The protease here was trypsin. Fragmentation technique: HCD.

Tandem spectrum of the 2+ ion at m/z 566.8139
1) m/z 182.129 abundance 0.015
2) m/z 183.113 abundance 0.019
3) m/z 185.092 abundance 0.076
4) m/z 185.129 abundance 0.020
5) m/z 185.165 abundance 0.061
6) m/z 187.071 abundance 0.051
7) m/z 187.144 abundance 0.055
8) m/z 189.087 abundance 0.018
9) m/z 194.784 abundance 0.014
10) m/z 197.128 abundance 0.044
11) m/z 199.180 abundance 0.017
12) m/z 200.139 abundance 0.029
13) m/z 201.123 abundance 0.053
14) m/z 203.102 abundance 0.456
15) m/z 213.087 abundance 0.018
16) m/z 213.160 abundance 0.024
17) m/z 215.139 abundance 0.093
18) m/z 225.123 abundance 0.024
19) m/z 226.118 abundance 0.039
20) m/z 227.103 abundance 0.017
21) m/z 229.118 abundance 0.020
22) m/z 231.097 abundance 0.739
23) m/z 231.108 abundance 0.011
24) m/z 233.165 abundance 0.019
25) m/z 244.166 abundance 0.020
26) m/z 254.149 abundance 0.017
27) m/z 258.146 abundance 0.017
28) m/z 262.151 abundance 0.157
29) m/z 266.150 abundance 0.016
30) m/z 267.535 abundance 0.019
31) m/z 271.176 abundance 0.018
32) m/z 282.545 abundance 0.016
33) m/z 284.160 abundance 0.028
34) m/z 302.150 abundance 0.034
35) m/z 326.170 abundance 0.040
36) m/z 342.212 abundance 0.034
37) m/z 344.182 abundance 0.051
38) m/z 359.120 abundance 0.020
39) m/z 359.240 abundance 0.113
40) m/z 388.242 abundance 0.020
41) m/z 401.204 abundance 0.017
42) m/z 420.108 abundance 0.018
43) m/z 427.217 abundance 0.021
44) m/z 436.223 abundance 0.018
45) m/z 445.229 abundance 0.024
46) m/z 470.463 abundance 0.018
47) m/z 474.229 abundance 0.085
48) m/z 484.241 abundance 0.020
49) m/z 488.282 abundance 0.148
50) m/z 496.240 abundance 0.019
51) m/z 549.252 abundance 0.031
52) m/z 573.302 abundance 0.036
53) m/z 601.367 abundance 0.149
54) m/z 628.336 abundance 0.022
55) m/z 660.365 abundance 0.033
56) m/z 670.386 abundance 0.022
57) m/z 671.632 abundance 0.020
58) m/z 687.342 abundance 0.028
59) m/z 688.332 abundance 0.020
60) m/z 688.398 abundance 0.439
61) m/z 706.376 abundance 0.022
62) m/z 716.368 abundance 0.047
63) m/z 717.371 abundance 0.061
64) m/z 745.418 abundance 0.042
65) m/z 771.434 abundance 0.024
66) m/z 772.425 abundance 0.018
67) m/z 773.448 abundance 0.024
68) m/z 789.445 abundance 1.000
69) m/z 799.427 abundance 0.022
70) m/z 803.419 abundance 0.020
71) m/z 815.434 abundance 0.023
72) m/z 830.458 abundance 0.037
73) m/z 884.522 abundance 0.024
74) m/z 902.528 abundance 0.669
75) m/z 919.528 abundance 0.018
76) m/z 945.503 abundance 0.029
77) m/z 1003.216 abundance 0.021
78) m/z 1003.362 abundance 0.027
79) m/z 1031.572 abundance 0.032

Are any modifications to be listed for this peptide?
No modifications to list.

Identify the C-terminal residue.
That is arginine (R).

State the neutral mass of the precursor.
1131.613 Da, found by subtracting 1.00728 from the m/z and multiplying the difference by 2.

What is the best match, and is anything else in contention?
- TEITSIEALR: firm

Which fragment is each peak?
183.11 int SI-H2O; 185.13 int AL; 187.14 int IT-CO; 189.09 int TS; 197.13 int IT-H2O; 201.12 int SI; 203.10 a2; 213.09 b2-H2O; 215.14 int IT; 231.10 b2; 271.18 y2-NH3; 326.17 b3-H2O; 342.21 y3-NH3; 344.18 b3; 359.24 y3; 401.20 int SIEA; 427.22 b4-H2O; 445.23 b4; 488.28 y4; 601.37 y5; 670.39 y6-H2O; 688.40 y6; 771.43 y7-H2O; 772.43 y7-NH3; 789.45 y7; 884.52 y8-H2O; 902.53 y8; 1031.57 y9

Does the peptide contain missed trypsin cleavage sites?
Count: 0.

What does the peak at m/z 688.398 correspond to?
It is y6 at m/z 688.398: the last 6 residues (SIEALR), charge 1+.

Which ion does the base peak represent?
At m/z 789.445: y7, corresponding to the last 7 residues (TSIEALR), charge 1+.

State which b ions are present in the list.
b2, b3 and b4.